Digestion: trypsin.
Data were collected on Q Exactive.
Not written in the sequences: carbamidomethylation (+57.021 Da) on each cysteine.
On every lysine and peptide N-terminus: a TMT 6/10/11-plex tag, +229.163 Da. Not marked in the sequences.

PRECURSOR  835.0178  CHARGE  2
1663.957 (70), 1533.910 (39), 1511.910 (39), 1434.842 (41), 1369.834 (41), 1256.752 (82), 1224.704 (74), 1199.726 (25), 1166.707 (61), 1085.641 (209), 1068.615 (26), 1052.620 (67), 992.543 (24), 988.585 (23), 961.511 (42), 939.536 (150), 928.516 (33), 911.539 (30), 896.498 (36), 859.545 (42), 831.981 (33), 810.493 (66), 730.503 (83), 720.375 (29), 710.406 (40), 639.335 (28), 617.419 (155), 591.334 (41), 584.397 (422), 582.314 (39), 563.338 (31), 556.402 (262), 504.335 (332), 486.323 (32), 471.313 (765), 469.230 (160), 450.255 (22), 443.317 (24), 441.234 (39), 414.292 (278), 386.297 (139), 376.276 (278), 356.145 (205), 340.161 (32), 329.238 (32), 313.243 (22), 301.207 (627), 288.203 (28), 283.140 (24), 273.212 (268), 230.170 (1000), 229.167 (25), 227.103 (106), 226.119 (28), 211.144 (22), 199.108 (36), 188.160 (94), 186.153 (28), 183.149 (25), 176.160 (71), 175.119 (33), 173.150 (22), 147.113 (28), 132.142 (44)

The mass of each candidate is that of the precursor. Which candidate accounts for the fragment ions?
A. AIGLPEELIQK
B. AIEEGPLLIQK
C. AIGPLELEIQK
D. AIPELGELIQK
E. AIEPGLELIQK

(A)
Matches (b and y ions) = 14 for A, 8 for B, 10 for C, 10 for D and 10 for E.

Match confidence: very strong, 99%
Fragment assignments: y1 +K 376.28, y2 +Q 504.34, y3 +I 617.42, y4 +L 730.50, y5 +E 859.55, y6 +E 988.59, y7 +P 1085.64, b1 +A 301.21, b2 +I 414.29, b3 +G 471.31, b4 +L 584.40, b6 +PE 810.49, b7 +E 939.54, b8 +L 1052.62, y2-18 486.32, y7-17 1068.62, a1 273.21, a2 386.30, a3 443.32, a4 556.40, a7 911.54, internal-LP-28 183.15, internal-PE-28 199.11, internal-LP 211.14, internal-PE 227.10, internal-PEE 356.15, internal-LPEE 469.23, internal-PEELI 582.31, intact tag 230.17